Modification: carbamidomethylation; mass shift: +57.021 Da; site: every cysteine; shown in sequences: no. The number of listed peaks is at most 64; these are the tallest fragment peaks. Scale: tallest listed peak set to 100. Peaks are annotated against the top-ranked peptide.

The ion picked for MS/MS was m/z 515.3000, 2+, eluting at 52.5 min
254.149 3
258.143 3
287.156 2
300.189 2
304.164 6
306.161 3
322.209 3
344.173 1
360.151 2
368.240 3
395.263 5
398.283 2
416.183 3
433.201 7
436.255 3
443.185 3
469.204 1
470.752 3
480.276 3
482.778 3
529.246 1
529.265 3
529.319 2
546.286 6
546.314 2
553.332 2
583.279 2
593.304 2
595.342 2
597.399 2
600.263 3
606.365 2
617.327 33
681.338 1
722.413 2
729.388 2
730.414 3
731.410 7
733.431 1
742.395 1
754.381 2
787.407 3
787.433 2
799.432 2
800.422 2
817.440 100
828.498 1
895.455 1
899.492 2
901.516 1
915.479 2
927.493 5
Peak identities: [(304.16, "y2"), (433.20, "y3"), (546.29, "y4"), (617.33, "y5"), (730.41, "y6"), (817.44, "y7"), (300.19, "b3"), (597.40, "b6"), (416.18, "y3-NH3"), (529.27, "y4-NH3"), (799.43, "y7-H2O"), (800.42, "y7-NH3"), (899.49, "y8-NH3"), (395.26, "b4-H2O")]
Call: LVSLALEER (confidence 0.99)
Modifications: none
Calculated monoisotopic mass: 1028.5866 Da
Precursor mass error: -1.1 ppm
Cleavages seen: 6 of 8
Order taken from the database: L1-V2, E8-R9

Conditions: Organism: Flavobacterium johnsoniae. Recorded for this sample: medium: CYE medium. The peptides result from digestion with trypsin. Run on timsTOF Pro.